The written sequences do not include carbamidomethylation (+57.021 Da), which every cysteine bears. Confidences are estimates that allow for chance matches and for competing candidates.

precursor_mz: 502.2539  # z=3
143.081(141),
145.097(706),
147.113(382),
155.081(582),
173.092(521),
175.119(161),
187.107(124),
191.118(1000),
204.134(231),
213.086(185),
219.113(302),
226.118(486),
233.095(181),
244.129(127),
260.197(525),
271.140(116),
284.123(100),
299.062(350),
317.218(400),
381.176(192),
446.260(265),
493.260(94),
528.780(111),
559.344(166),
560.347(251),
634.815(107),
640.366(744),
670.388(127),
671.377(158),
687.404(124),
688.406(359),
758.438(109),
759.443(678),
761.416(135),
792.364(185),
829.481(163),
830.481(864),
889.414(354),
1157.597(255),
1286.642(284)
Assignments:
- 147.113: y1
- 260.197: y2
- 446.260: y4
- 640.366: y6
- 493.260: y9^2
- 528.780: y10^2
- 1157.597: y11
- 1286.642: y12
- 219.113: b2
- 634.815: y12-H2O^2
- 191.118: a2
- 284.123: int. PAD
- 381.176: int. PPAD
Match: AFETAGCKPPADLK
How sure: 99%
Mass error: +0.5 ppm
Explained intensity: 35%
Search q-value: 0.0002
From protein: RNA helicase (ddx-46, Q965K2)
Order not fixed by the main ion series: A1-F2, G6-K8, A11-D12

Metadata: organism=Caenorhabditis elegans. Conditions of this sample: material: whole worm lysate, RNA bait pulldown; time: gravid adult; medium: NGM plates with E. coli HB101. The protein sample was treated with trypsin for digestion. The mass spectrometer used for acquisition was Q Exactive. Fragment peaks have been charge-reduced to 1+ wherever their charge could be determined.